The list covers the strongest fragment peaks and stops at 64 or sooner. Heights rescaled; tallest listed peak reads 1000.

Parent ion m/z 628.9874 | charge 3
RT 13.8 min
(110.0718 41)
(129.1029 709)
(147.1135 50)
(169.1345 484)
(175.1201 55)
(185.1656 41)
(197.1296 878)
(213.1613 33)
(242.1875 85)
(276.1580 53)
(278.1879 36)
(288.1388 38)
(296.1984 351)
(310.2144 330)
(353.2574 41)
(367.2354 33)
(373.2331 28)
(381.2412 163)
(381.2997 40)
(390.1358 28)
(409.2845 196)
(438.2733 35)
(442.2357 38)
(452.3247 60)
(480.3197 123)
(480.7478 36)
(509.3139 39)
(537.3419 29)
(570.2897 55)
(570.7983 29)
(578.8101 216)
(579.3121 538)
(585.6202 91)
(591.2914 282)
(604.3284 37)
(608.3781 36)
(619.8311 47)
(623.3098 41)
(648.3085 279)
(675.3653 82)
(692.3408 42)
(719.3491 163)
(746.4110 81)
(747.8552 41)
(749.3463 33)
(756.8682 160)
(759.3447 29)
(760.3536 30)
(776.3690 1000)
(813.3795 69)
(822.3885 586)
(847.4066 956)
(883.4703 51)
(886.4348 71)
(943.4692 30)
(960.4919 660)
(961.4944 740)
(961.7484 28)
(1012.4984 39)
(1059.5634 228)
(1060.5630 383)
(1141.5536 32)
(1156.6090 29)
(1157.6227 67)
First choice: IKMEELEEHAAAKEEK 90%
Modifications: none | Chemical formula: C80H133N21O29S | Monoisotopic mass: 1883.9299 Da | Precursor mass error: +5.6 ppm | Intensity explained: 23% | Bonds covered: 12 of 15 | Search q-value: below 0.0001
Ion assignments:
ion	m/z
y(1)	147.1135
y(2)	276.1580
y(5)	604.3284
y(6)	675.3653
y(7)	746.4110
y(8)	883.4703
y(8)²⁺	442.2357
y(9)	1012.4984
y(10)	1141.5536
y(12)²⁺	692.3408
y(13)²⁺	756.8682
y(14)²⁺	822.3885
y(15)²⁺	886.4348
y(15)³⁺	591.2914
b(2)	242.1875
b(3)	373.2331
y(1)-H2O	129.1029
y(13)-H2O²⁺	747.8552
y(14)-H2O²⁺	813.3795
precursor-NH3³⁺	623.3098
imm H	110.0718

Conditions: Conditions of this sample: material: cells; genotype: wild type; treatment: electron donor: ethanol; dose: 20 mM; medium: sulfate basal medium with cobalt and vitamin B12; time: mid-exponential phase. The protease used was trypsin. Data were collected with HCD fragmentation on Orbitrap Exploris 480.